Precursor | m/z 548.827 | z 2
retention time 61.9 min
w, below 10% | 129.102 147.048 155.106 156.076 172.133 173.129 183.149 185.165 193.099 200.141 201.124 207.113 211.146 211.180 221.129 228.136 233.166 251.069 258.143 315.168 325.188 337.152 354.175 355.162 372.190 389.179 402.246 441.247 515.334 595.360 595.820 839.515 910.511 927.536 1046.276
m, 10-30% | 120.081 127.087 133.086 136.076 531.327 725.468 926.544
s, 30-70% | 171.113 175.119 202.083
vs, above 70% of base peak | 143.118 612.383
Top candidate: GISNLPINLR
Est. probability: 99%
Molecular formula: C48H85N15O14
Theoretical neutral mass: 1095.6400 Da
Cleavages seen: 7 of 9
Source protein: dynamin GTPase (PTSG_06130, F2UC13)
Neutral mass: 1095.639 Da
Assignments: 143.118 a2, 171.113 b2, 173.129 int IS-CO, 175.119 y1, 183.149 int LP-CO, 200.141 int NL-CO, 201.124 int IS, 202.083 int SN, 211.146 int LP, 228.136 int NL, 258.143 b3, 315.168 int ISN, 325.188 int NLP, 354.175 b4-H2O, 355.162 b4-NH3, 372.190 b4, 402.246 y3, 515.334 y4, 595.360 y5-NH3, 612.383 y5, 725.468 y6, 839.515 y7, 926.544 y8

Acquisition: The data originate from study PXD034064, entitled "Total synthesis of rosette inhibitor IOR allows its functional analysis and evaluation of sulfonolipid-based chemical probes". The enzyme used for digestion was trypsin.